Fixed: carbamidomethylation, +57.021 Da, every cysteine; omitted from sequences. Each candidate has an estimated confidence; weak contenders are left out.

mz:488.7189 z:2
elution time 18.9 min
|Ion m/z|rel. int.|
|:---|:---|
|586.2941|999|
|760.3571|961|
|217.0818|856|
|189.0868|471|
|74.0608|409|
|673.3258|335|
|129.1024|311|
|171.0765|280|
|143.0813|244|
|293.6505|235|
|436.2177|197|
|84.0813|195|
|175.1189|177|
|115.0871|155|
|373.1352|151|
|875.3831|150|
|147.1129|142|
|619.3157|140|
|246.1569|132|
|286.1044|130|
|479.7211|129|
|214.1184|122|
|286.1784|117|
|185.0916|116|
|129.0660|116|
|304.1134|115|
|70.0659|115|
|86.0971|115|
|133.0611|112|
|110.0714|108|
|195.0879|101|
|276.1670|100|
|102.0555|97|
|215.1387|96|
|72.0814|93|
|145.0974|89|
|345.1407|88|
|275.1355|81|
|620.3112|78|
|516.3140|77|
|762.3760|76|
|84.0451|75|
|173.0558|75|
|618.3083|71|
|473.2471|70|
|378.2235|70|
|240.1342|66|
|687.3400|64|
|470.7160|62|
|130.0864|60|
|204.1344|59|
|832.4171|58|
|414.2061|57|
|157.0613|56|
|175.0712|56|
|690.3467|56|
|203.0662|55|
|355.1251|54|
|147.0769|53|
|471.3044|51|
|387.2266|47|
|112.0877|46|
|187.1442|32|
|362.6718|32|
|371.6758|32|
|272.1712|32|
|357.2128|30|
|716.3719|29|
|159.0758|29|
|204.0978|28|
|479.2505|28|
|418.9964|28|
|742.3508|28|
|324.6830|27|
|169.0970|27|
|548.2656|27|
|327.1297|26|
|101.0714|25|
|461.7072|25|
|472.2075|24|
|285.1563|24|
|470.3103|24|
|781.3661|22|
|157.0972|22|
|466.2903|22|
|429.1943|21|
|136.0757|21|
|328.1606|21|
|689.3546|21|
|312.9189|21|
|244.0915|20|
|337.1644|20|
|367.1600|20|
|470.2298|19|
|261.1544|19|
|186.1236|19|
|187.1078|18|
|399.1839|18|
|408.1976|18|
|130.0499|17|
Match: TDSSPNQ(deam)AR
Estimated confidence: 0.60
Alternatives: TDSSPN(deam)QAR (0.35)
Fragment ions under the best match:
m/z 175.12: y1
m/z 246.16: y2
m/z 586.29: y5
m/z 293.65: y5^2
m/z 673.33: y6
m/z 337.16: y6^2
m/z 760.36: y7
m/z 875.38: y8
m/z 217.08: b2
m/z 304.11: b3
m/z 328.16: y6-18^2
m/z 742.35: y7-18
m/z 371.68: y7-18^2
m/z 429.19: y8-18^2
m/z 286.10: b3-18
m/z 373.14: b4-18
m/z 74.06: a1
m/z 189.09: a2
m/z 147.08: int(SS-28)
m/z 157.06: int(SS-18)
m/z 157.10: int(SP-28)
m/z 175.07: int(SS)
m/z 185.09: int(SP)
m/z 203.07: int(DS)
m/z 244.09: int(NQ(deam))
m/z 70.07: P immonium
m/z 112.09: R-17 immonium

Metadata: The biological material was derived from Homo sapiens. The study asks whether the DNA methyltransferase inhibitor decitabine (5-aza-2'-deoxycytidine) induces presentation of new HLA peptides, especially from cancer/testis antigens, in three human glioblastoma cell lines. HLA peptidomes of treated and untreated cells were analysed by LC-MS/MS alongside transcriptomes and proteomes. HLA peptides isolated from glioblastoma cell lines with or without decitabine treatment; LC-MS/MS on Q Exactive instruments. The sample: material: glioblastoma cell line cells. Fragmentation was done with HCD.